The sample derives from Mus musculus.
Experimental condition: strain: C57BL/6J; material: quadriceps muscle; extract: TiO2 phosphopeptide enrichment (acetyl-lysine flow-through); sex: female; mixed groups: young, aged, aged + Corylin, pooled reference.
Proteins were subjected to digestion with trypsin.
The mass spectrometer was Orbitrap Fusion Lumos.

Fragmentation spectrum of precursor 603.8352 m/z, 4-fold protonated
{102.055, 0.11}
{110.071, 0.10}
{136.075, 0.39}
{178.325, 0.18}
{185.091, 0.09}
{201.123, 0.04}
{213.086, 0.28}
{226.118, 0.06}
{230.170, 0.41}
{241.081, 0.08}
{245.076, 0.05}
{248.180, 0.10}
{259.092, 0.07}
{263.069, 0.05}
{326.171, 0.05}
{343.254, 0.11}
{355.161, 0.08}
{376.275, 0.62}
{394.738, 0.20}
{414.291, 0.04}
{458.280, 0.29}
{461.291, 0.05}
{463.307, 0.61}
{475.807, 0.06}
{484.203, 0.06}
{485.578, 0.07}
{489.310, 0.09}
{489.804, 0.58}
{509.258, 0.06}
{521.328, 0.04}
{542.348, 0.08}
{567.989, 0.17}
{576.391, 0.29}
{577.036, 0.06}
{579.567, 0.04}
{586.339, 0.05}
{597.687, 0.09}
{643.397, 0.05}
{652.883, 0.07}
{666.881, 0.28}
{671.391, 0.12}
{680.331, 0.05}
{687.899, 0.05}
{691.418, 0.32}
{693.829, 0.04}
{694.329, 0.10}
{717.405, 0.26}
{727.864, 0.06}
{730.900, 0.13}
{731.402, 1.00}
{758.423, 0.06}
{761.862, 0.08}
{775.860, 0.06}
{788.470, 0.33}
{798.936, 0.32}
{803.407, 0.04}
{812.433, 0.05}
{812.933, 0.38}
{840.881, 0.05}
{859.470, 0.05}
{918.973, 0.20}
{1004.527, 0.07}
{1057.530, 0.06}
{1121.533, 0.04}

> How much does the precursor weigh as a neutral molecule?
Applying (m/z − 1.00728) × 4 yields 2411.312 Da.

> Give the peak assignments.
imm(E)	102.055
imm(Y)	136.075
PD-28 internal	185.091
LS internal	201.123
PD internal	213.086
PQ internal	226.118
intact tag	230.170
EE-18 internal	241.081
EE internal	259.092
PDL internal	326.171
b1	343.254
PQE internal	355.161
y1	376.275
y5^2	394.738
b2	458.280
y2	463.307
PQEE internal	484.203
b4^2	489.804
YK(+229.16) internal	521.328
y3	576.391
b7^2	666.881
y4	691.418
b8^2	731.402
y5	788.470
b9^2	812.933
b11^2	918.973

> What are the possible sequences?
(+229.16)-LN(+0.98)YK(+229.16)PQEEYPDLSK(+229.16) (98%)

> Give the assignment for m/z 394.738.
The peak at m/z 394.738 belongs to y5^2, i.e. the last 5 residues (PDLSK), charge 2+.

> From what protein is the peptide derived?
Creatine kinase M-type (Ckm, P07310), residues 12 to 25.